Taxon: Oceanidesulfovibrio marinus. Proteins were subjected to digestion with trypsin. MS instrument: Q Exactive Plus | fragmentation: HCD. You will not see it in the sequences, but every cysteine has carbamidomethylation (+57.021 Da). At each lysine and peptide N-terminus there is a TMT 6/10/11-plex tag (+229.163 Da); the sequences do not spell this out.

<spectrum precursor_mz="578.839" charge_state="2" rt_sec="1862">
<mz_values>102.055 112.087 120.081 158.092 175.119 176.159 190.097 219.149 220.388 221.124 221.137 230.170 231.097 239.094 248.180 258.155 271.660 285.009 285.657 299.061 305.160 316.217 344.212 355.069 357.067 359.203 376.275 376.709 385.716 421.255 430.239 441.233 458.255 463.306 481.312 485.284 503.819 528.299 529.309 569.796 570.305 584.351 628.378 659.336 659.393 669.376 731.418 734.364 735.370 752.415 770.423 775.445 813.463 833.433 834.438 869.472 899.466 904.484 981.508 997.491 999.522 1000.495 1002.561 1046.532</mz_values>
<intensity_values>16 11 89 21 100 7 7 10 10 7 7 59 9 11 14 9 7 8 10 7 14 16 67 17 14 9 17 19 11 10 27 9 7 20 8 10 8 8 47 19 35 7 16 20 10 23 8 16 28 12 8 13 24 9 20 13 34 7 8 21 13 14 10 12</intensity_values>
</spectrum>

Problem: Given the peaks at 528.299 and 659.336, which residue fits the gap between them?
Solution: The peaks are 131.037 apart, matching methionine (M) with residue mass 131.040.

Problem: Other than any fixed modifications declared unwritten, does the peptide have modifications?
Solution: The answer is no.

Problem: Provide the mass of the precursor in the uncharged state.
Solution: By the relation M = (m/z − 1.00728) × 2, M is 1155.663 Da.

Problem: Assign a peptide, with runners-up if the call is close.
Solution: NPSMPLIR - confident, 98%

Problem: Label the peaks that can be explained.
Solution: R-NH3 immonium (112.09); y1-NH3 (158.09); y1 (175.12); whole tag (230.17); a1 (316.22); b1 (344.21); y4-NH3 (481.31); b3 (528.30); b4 (659.34); y7 (813.46); b6 (869.47)

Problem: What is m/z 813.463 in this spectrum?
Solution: That's y7 at m/z 813.463, in other words the last 7 residues (PSMPLIR), charge 1+.